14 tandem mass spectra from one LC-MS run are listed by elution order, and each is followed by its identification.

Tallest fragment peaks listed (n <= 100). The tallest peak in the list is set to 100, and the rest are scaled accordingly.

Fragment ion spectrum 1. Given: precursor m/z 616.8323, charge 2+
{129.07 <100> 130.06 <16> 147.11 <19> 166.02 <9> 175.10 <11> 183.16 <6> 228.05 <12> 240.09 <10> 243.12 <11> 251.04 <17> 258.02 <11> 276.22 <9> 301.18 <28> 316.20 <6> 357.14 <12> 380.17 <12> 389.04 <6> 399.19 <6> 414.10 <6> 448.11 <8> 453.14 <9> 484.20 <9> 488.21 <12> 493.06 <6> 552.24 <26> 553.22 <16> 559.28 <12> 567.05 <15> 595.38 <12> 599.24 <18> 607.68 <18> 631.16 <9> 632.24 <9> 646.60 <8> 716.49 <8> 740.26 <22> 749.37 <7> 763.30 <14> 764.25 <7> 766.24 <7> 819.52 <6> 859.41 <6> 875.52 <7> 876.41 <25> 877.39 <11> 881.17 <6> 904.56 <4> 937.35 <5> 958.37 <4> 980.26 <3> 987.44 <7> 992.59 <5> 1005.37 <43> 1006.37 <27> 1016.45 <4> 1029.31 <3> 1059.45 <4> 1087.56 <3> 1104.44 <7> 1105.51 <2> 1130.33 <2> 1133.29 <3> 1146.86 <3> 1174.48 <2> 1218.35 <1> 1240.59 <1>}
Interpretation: VKELMQEVEK (99%)
Peak labels: y1 at 147.11; y2 at 276.22; y5 at 632.24; y6 at 763.30; y7 at 876.41; y8 at 1005.37; b2 at 228.05; b3 at 357.14; b5^2 at 301.18; y1-H2O at 129.07; y2-H2O at 258.02; y7-NH3 at 859.41; y8-H2O at 987.44; b4-NH3 at 453.14; prec-H2O^2 at 607.68; y6 isotope at 764.25; y7 isotope at 877.39; y8 isotope at 1006.37

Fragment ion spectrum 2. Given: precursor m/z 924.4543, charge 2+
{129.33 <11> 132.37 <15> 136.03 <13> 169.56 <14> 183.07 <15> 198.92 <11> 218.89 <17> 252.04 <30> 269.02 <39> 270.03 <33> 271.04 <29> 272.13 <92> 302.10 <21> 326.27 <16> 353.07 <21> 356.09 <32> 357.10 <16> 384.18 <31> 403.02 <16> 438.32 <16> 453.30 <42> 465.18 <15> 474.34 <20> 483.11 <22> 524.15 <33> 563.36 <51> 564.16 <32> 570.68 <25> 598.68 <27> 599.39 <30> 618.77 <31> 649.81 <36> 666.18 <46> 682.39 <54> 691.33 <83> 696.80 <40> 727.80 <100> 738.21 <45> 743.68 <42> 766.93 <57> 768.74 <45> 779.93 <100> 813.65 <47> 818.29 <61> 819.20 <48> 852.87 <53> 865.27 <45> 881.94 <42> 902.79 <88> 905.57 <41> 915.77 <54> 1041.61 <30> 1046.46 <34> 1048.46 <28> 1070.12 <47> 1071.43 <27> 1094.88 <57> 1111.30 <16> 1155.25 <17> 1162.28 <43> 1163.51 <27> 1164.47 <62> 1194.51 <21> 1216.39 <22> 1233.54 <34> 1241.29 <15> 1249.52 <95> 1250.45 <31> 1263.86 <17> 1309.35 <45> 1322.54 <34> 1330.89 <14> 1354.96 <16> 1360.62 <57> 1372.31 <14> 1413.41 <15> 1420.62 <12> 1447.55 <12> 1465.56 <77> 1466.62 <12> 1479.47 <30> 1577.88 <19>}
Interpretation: LAAQSQSNTQQQGSFPR (99%)
Peak labels: y2 at 272.13; y5 at 563.36; y6 at 691.33; y8^2 at 474.34; y9 at 1048.46; y10 at 1162.28; y11 at 1249.52; b4 at 384.18; b6 at 599.39; y13-NH3 at 1447.55; prec-H2O^2 at 915.77; y11 isotope at 1250.45

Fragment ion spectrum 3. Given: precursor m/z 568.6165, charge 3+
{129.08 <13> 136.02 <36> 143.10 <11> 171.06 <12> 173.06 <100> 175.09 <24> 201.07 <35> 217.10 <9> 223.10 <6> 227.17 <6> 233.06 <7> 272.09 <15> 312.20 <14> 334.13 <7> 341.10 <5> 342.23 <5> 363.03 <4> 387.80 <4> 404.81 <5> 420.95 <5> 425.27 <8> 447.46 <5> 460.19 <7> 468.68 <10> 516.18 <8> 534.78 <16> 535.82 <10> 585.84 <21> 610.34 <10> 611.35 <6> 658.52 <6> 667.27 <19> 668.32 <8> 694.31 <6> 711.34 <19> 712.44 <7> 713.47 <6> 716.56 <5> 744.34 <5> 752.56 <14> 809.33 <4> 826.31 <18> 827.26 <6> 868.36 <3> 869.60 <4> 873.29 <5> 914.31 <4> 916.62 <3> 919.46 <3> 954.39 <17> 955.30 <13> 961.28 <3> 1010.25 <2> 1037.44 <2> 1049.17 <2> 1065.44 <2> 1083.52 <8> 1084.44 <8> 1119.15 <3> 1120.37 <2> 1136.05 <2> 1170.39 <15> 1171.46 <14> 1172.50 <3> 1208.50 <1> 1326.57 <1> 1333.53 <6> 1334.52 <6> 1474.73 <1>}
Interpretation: TVAVYSEQDTGQIHR (99%)
Peak labels: y1 at 175.09; y2 at 312.20; y3 at 425.27; y5 at 610.34; y6 at 711.34; y7 at 826.31; y8 at 954.39; y9 at 1083.52; y10 at 1170.39; y10^2 at 585.84; y11 at 1333.53; y11^2 at 667.27; y13^2 at 752.56; b2 at 201.07; b3 at 272.09; y6-NH3 at 694.31; y7-NH3 at 809.33; y7-H2O^2 at 404.81; y8-H2O^2 at 468.68; b5-H2O at 516.18; a2 at 173.06; immonium Y at 136.02; y6 isotope at 712.44; y7 isotope at 827.26; y8 isotope at 955.30

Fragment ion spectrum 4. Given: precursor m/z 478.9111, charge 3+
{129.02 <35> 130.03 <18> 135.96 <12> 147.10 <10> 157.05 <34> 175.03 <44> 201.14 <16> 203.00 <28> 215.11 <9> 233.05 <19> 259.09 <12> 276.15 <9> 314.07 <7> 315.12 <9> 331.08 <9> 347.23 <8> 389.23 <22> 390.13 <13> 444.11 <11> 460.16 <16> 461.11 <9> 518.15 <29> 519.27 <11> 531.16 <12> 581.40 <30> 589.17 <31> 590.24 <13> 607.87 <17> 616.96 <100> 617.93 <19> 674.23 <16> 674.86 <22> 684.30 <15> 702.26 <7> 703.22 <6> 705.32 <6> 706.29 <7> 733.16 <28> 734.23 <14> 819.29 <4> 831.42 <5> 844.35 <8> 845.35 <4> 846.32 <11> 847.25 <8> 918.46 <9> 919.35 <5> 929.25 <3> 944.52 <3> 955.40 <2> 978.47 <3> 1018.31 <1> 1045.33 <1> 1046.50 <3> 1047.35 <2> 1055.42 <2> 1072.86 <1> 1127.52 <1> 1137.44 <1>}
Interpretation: SDASRSELAELTR (99%)
Peak labels: y1 at 175.03; y2 at 276.15; y3 at 389.23; y4 at 518.15; y5 at 589.17; y6 at 702.26; y7 at 831.42; y8 at 918.46; y8^2 at 460.16; y10^2 at 581.40; y11^2 at 616.96; y12^2 at 674.23; b2 at 203.00; b7 at 733.16; b8 at 846.32; b10 at 1046.50; y1-H2O at 157.05; y6-H2O at 684.30; y11-H2O^2 at 607.87; b5^2 or y2-NH3 at 259.09; y4 isotope at 519.27; y5 isotope at 590.24; b7 isotope at 734.23; b8 isotope at 847.25; y8 isotope at 919.35; b10 isotope at 1047.35

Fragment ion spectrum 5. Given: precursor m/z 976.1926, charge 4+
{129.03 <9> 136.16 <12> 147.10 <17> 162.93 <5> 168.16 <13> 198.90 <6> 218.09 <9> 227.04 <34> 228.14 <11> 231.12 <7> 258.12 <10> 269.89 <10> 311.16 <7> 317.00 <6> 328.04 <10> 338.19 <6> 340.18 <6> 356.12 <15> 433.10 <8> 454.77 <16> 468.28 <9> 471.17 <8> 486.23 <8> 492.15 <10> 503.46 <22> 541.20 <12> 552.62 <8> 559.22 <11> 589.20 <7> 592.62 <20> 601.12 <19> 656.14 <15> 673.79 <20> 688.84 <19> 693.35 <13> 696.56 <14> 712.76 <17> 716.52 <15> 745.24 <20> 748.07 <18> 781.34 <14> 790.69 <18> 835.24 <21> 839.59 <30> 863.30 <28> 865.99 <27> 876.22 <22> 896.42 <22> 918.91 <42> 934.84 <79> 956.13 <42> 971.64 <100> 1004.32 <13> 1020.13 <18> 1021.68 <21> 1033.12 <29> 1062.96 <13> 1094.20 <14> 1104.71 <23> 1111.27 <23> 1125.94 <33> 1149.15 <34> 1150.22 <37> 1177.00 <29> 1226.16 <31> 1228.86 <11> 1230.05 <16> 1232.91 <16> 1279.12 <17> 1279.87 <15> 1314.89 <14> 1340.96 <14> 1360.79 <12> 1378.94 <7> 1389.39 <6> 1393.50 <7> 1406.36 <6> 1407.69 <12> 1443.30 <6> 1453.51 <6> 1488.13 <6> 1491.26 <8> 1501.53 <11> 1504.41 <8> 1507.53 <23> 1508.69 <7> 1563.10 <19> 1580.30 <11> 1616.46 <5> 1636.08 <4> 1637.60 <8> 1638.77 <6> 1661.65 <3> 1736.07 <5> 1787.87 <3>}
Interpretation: PEETATLSTGTEKTEDTATAPSTSADKADGM[Oxidation]DIDTEAK (90%)
Peak labels: y1 at 147.10; y2 at 218.09; y13^2 at 712.76; y18^2 at 934.84; y25^2 at 1279.12; y32^2 at 1637.60; y33^3 at 1125.94; y34^3 at 1149.15; y36^3 at 1226.16; b2 at 227.04; b3 at 356.12; b17^2 at 896.42; y1-H2O at 129.03; b3-H2O at 338.19; a3 at 328.04; y24^2 or b36^3 at 1228.86; y27^2 or y13-NH3 at 1407.69; prec-H2O^4 at 971.64

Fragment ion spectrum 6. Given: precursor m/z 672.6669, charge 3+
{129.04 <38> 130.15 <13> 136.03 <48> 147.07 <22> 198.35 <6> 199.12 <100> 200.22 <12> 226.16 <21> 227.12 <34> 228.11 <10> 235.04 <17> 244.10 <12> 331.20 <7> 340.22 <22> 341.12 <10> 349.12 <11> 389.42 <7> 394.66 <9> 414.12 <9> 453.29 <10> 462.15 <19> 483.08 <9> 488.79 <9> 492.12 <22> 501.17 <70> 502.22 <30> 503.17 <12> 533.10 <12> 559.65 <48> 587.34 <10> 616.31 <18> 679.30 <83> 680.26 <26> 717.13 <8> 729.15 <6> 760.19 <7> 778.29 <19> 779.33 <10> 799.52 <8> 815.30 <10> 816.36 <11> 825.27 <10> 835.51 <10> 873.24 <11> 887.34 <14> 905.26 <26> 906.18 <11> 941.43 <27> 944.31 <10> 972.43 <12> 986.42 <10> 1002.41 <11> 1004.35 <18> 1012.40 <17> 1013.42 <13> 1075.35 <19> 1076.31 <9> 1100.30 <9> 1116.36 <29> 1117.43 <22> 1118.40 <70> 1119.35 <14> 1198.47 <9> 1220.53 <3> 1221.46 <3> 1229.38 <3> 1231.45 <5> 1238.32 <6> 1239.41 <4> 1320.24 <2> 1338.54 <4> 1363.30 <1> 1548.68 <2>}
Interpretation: DKEATDGMGVAYVPNHIAK (99%)
Peak labels: y1 at 147.07; y3 at 331.20; y6 at 679.30; y6^2 at 340.22; y7 at 778.29; y8 at 941.43; y9 at 1012.40; b2 at 244.10; b7 at 717.13; b9 at 905.26; b9^2 at 453.29; b10 at 1004.35; b11 at 1075.35; b12 at 1238.32; b15 at 1548.68; y1-H2O at 129.04; b12-H2O at 1220.53; b12-NH3 at 1221.46; y17^2 or b9-H2O at 887.34; immonium Y at 136.03; y6 isotope at 680.26; y7 isotope at 779.33; b9 isotope at 906.18; y9 isotope at 1013.42; b11 isotope at 1076.31; b12 isotope at 1239.41

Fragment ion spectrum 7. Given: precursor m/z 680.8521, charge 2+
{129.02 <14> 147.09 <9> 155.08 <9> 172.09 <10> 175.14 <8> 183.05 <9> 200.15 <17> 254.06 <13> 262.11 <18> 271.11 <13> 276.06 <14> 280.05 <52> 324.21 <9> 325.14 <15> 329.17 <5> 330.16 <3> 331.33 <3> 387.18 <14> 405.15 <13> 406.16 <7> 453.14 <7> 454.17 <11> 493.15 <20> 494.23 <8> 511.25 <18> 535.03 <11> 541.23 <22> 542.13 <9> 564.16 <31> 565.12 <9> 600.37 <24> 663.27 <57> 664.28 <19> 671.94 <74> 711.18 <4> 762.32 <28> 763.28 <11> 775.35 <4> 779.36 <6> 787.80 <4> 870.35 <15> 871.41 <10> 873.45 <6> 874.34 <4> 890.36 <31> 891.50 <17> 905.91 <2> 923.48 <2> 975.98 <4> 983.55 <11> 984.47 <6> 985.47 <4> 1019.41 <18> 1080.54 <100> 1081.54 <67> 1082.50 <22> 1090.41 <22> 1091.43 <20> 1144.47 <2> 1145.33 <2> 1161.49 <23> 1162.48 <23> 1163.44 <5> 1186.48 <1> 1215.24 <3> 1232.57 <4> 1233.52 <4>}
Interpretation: QAAAEQVVAGFNR (99%)
Peak labels: y1 at 175.14; y4 at 493.15; y5 at 564.16; y6 at 663.27; y7 at 762.32; y8 at 890.36; y9 at 1019.41; y10 at 1090.41; y11 at 1161.49; y12 at 1232.57; b2 at 200.15; b3 at 271.11; b12 at 1186.48; y8-NH3 at 873.45; y11-NH3 at 1144.47; b2-NH3 at 183.05; b3-NH3 at 254.06; b4-NH3 at 325.14; b5-H2O at 453.14; b5-NH3 at 454.17; b8-H2O at 779.36; a2 at 172.09; prec-H2O^2 at 671.94; y4 isotope at 494.23; y5 isotope at 565.12; y6 isotope at 664.28; y7 isotope at 763.28; y8-NH3 isotope at 874.34; y8 isotope at 891.50; y12 isotope at 1233.52

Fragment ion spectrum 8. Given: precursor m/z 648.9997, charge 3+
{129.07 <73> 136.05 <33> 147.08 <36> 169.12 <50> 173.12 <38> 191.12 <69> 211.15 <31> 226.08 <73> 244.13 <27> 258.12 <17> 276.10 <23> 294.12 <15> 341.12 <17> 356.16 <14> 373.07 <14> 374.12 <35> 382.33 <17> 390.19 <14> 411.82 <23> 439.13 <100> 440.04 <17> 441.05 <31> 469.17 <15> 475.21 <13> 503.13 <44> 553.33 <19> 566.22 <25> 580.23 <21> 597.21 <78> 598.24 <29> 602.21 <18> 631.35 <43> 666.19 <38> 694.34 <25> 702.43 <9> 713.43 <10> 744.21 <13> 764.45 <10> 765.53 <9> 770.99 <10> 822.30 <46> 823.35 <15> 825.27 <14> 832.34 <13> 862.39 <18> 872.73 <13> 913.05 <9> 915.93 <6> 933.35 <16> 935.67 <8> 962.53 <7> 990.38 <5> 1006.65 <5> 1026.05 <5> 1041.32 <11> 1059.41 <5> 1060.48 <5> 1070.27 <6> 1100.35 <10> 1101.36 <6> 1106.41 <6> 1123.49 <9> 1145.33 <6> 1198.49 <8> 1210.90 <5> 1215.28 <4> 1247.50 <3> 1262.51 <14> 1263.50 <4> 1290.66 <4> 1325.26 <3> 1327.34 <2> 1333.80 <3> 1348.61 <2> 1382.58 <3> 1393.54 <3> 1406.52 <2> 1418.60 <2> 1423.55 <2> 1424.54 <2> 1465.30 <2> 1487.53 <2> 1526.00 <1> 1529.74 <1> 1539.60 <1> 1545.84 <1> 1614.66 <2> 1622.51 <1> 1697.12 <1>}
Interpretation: GAKPDQPQPPVM[Oxidation]PQPVATA (98%)
Peak labels: y2 at 191.12; y11 at 1123.49; y13 at 1348.61; b2 at 129.07; b5 at 469.17; b6 at 597.21; b7 at 694.34; b8 at 822.30; b8^2 at 411.82; b12 at 1262.51; b14^2 at 744.21; y2-H2O at 173.12; y3-H2O at 244.13; y18-H2O^2 at 935.67; b6-NH3 at 580.23; b6 isotope at 598.24; b8 isotope at 823.35; b12 isotope at 1263.50

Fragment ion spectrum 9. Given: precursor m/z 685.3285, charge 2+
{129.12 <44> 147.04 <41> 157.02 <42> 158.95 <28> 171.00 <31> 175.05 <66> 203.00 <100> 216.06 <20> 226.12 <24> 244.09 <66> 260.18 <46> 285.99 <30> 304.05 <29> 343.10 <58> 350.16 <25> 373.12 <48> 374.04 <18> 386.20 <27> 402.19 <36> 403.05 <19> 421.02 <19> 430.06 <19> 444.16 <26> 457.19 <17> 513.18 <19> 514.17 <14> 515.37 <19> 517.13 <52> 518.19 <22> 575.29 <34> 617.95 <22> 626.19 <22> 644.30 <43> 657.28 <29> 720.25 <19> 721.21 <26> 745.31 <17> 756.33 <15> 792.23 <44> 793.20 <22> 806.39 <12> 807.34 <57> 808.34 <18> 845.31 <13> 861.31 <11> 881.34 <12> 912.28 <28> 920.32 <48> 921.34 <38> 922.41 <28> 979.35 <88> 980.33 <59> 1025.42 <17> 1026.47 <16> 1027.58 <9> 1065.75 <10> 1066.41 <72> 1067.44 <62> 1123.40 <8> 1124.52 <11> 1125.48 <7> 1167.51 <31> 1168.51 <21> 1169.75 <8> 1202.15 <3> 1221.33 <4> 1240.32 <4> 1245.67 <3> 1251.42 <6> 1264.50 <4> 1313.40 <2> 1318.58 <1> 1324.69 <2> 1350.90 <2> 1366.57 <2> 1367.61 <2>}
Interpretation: SDTSGDYEAALLK (99%)
Peak labels: y1 at 147.04; y2 at 260.18; y3 at 373.12; y4 at 444.16; y5 at 515.37; y6 at 644.30; y7 at 807.34; y8 at 922.41; y9 at 979.35; y10 at 1066.41; y11 at 1167.51; b2 at 203.00; b3 at 304.05; y1-H2O at 129.12; y12-H2O at 1264.50; b3-H2O at 285.99; b5-H2O at 430.06; a2 at 175.05; y7 isotope at 808.34; y9 isotope at 980.33; y11 isotope at 1168.51

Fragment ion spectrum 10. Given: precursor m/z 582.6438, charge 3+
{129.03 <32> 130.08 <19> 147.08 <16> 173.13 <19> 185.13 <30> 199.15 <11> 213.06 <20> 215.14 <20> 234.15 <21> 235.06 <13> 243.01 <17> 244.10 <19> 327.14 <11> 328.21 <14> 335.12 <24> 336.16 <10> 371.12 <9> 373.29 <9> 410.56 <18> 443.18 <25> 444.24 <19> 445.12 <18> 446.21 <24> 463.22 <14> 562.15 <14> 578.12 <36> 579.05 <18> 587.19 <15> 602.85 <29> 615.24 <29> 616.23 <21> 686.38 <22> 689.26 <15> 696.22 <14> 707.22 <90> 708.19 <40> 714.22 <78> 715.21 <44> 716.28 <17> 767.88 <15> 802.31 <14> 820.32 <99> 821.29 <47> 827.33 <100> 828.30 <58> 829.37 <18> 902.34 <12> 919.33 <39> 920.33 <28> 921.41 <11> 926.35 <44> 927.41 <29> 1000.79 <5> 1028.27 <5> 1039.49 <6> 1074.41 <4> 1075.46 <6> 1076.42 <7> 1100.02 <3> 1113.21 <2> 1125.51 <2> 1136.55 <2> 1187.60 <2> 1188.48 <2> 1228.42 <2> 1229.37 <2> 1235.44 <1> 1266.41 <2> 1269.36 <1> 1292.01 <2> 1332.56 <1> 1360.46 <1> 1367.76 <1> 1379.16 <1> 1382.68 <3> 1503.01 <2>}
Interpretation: KLEEDVLVLEDQTSK (99%)
Peak labels: y1 at 147.08; y2 at 234.15; y3 at 335.12; y4 at 463.22; y5 at 578.12; y6 at 707.22; y7 at 820.32; y7^2 at 410.56; y8 at 919.33; b3 at 371.12; b5 at 615.24; b6 at 714.22; b7 at 827.33; b8 at 926.35; b9 at 1039.49; y1-H2O at 129.03; y4-NH3 at 446.21; y6-H2O at 689.26; y7-H2O at 802.31; y8-NH3 at 902.34; b6-H2O at 696.22; a5 at 587.19; y5 isotope at 579.05; y6 isotope at 708.19; b6 isotope at 715.21; y7 isotope at 821.29; b7 isotope at 828.30; y8 isotope at 920.33; b8 isotope at 927.41

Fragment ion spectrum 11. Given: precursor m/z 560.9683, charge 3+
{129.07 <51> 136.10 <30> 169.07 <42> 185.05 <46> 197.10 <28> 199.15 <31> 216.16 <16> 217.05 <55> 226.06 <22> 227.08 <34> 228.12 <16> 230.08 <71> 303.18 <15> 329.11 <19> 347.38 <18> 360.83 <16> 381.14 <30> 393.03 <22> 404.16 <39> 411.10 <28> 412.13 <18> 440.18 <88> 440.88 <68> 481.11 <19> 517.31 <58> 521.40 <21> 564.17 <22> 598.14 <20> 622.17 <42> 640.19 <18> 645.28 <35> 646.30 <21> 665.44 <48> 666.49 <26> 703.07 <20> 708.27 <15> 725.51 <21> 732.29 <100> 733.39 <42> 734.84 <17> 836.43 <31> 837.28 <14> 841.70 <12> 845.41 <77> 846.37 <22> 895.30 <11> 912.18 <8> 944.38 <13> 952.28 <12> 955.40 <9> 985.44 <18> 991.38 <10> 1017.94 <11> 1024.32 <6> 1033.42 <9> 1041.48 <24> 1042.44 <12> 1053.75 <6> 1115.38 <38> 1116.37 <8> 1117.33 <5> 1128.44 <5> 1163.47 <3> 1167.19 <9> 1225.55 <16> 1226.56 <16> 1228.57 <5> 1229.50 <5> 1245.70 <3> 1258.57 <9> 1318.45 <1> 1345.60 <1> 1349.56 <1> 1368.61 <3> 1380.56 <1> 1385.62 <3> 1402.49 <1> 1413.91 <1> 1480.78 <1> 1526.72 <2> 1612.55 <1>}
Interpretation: TQPEPSPVLSQLTQR (99%)
Peak labels: y2 at 303.18; y3 at 404.16; y4 at 517.31; y5 at 645.28; y6 at 732.29; y7 at 845.41; y8 at 944.38; y9 at 1041.48; y9^2 at 521.40; y10 at 1128.44; y11 at 1225.55; b2 at 230.08; b6 at 640.19; b8 at 836.43; b6-H2O at 622.17; y6 isotope at 733.39; b8 isotope at 837.28; y7 isotope at 846.37; y9 isotope at 1042.44

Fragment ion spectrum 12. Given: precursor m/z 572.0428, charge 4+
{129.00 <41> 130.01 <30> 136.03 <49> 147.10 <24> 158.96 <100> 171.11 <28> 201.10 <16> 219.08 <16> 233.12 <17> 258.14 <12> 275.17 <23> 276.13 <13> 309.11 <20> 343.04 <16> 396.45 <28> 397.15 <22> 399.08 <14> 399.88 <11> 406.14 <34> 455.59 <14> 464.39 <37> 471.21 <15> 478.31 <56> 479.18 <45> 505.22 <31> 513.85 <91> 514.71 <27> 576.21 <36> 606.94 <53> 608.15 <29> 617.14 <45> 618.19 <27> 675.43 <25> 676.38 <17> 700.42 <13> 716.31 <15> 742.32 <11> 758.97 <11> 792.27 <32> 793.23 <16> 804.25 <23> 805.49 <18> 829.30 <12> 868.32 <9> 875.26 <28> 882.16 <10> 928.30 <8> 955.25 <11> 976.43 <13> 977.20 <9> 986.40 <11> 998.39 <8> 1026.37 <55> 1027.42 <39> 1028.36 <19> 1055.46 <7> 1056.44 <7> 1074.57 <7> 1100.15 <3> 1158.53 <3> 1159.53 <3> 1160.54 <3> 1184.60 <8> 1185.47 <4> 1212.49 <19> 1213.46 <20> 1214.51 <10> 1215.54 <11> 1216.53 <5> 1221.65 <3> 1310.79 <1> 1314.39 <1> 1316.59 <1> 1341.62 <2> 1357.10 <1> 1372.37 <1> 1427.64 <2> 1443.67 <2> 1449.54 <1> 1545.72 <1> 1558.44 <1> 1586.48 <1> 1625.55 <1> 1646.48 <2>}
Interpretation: HLRGDVNYAWPTAEVAVMGAK (99%)
Peak labels: y1 at 147.10; y3 at 275.17; y4 at 406.14; y5 at 505.22; y6 at 576.21; y7 at 675.43; y9 at 875.26; y10 at 976.43; y20^2 at 1074.57; b4 at 464.39; b7 at 792.27; b7^2 at 397.15; b8 at 955.25; b8^2 at 478.31; b9 at 1026.37; b9^2 at 513.85; b10 at 1212.49; b10^2 at 606.94; b12^3 at 471.21; y1-H2O at 129.00; y2-NH3 at 201.10; y3-NH3 at 258.14; y11-H2O at 1055.46; b16-H2O^2 at 882.16; a9 at 998.39; a10 at 1184.60; b2-H2O or b4^2 at 233.12; y8 or y15^2 at 804.25; immonium Y at 136.03; immonium W at 158.96; b7 isotope at 793.23; b9 isotope at 1027.42

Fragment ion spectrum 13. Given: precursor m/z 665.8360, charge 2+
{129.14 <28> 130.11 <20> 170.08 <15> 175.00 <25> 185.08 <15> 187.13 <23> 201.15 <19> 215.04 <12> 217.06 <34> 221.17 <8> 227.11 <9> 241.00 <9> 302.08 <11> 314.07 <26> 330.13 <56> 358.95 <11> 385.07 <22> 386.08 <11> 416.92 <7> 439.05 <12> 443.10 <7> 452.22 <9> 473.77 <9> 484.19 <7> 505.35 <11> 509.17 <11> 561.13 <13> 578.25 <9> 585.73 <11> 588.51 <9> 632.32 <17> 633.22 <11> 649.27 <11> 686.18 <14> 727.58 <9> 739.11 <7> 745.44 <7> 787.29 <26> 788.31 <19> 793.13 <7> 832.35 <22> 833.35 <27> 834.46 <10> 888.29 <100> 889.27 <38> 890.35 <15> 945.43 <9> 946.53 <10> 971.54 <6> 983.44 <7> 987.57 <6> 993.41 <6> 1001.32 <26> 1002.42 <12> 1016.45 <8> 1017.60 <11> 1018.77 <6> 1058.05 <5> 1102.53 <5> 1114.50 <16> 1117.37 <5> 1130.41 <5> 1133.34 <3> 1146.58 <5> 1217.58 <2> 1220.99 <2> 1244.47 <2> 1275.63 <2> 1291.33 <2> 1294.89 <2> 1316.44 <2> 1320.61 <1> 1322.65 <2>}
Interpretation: TDLITTSFNYR (99%)
Peak labels: y1 at 175.00; y3 at 452.22; y5 at 686.18; y6 at 787.29; y7 at 888.29; y8 at 1001.32; y9 at 1114.50; b2 at 217.06; b3 at 330.13; b4 at 443.10; b9 at 993.41; y8-H2O at 983.44; a3 at 302.08; y7 isotope at 889.27; y8 isotope at 1002.42

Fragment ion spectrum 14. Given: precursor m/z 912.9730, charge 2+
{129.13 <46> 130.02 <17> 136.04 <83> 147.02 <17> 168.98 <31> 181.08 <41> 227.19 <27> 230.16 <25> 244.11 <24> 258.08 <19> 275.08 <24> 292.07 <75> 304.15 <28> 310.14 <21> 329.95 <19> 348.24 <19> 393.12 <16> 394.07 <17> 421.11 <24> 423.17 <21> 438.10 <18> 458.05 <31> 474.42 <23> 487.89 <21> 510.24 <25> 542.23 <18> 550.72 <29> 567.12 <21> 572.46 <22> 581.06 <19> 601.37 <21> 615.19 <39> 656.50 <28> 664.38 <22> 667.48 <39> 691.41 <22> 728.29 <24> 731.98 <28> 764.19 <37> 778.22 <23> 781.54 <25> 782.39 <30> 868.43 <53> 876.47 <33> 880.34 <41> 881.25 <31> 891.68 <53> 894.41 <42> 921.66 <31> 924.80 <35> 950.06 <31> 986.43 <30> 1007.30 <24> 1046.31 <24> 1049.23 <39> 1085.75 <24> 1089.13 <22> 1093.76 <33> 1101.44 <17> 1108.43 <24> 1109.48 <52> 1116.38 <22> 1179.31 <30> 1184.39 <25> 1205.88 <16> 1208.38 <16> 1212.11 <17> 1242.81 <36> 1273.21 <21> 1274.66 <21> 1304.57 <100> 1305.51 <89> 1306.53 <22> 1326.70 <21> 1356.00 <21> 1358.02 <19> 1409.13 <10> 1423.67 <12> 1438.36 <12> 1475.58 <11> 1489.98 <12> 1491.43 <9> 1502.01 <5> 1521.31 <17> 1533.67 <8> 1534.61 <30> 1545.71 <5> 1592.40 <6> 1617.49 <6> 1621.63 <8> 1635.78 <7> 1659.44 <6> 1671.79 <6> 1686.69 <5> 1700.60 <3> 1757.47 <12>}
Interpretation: YQTQPVTLVEVEQYK (99%)
Peak labels: y1 at 147.02; y2 at 310.14; y3 at 438.10; y4 at 567.12; y7 at 894.41; y8 at 1007.30; y9 at 1108.43; y11 at 1304.57; y13 at 1533.67; b2 at 292.07; b3 at 393.12; y1-H2O at 129.13; y3-NH3 at 421.11; y6-NH3 at 778.22; b2-NH3 at 275.08; b5-NH3 at 601.37; y11 isotope at 1305.51

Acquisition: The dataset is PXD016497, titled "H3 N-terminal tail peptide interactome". The sample was taken from Xenopus laevis. Peptides were generated by digestion with trypsin. The measurements used Orbitrap Fusion as the mass spectrometer and HCD for fragmentation. Expect fragment mass errors of up to 0.5 m/z.